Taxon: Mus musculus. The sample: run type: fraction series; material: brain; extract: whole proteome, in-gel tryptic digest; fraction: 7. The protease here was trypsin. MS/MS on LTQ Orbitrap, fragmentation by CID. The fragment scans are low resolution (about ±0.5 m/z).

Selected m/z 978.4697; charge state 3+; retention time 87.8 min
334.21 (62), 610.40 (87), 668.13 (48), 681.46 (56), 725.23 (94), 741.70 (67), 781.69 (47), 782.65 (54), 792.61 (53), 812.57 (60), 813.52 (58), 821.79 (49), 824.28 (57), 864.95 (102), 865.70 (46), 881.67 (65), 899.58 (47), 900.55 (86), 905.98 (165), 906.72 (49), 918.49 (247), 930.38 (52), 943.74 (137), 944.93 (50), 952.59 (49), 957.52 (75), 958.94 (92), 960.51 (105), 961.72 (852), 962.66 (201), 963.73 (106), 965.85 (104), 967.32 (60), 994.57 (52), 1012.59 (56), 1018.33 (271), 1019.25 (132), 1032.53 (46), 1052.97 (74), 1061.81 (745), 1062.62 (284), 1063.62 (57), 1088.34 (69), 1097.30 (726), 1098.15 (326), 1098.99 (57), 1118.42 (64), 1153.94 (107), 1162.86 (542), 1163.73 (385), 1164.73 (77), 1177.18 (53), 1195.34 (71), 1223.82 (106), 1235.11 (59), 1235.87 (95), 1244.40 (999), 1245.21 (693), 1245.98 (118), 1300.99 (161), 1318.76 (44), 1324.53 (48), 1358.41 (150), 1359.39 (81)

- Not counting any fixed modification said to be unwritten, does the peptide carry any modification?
  Yes. The peptide carries the following: carbamidomethylation on C11.

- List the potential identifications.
  1. FADIYMASLSC(cam)LLNYDVHHTFYPR - 0.90

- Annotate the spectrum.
  334.21	b3
610.40	b5
725.23	y11²⁺
781.69	y12²⁺
899.58	b8
905.98	y22³⁺
930.38	b16-H2O²⁺
957.52	y7
961.72	y15²⁺
994.57	b9-H2O
1012.59	b9
1018.33	y16²⁺
1061.81	y17²⁺
1097.30	y18²⁺
1162.86	y19²⁺
1235.11	y20-H2O²⁺
1244.40	y20²⁺
1300.99	y21²⁺
1358.41	y22²⁺

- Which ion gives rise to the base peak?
  The ion at m/z 1244.40 is y20²⁺, corresponding to the last 20 residues (YMASLSCLLNYDVHHTFYPR), charge 2+.